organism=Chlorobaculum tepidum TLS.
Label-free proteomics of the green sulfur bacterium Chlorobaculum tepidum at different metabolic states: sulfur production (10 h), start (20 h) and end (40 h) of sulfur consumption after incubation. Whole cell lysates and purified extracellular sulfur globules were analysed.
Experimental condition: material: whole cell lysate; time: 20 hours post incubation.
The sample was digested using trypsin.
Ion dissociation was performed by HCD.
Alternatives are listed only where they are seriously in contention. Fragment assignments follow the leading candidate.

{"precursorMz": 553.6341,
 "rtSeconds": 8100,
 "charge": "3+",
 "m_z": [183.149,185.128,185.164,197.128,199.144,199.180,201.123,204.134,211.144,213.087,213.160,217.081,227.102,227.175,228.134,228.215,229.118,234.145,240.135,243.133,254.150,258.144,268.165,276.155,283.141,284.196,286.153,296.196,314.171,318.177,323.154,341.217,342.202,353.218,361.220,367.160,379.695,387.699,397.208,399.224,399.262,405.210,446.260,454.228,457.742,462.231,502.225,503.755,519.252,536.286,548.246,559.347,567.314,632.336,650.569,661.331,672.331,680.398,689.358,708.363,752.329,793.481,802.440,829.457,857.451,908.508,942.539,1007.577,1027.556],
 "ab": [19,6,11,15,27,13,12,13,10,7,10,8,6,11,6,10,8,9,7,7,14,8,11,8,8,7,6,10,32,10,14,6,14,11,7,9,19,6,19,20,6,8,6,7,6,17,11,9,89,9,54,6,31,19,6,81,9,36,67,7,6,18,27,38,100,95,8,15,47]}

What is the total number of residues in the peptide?
Its length is 16 residues.

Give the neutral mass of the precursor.
The m/z less the proton mass (1.00728), all multiplied by 3, is 1657.880 Da.

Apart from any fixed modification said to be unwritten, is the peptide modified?
No reportable modification.

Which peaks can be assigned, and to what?
y2 (204.13), y3 (318.18), y4 (405.21), y5 (462.23), y6 (519.25), y7 (632.34), y8 (689.36), y9 (802.44), b2 (286.15), b4 (548.25), b5 (661.33), b6^2+ (379.70), b7 (857.45), b9 (1027.56), y6-17 (502.23), y8-17 (672.33), a7 (829.46), internal IP-28 (183.15), internal VI-28 (185.16), internal PV (197.13), internal DI-28 (201.12), internal IP (211.14), internal VI (213.16), internal GIG (228.13), internal DI (229.12), internal IGI (284.20), internal IGIG (341.22)

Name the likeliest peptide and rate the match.
ERFDIPVIGIGGSNGK
Estimated confidence: 99%
Apparently also in the isolation window: VVDLLGIYSK (2+), giving b2 (199.14), y2 (234.15), b3 (314.17), y3 (397.21), y5 (567.31), y6 (680.40), y7 (793.48), y8 (908.51), y9 (1007.58)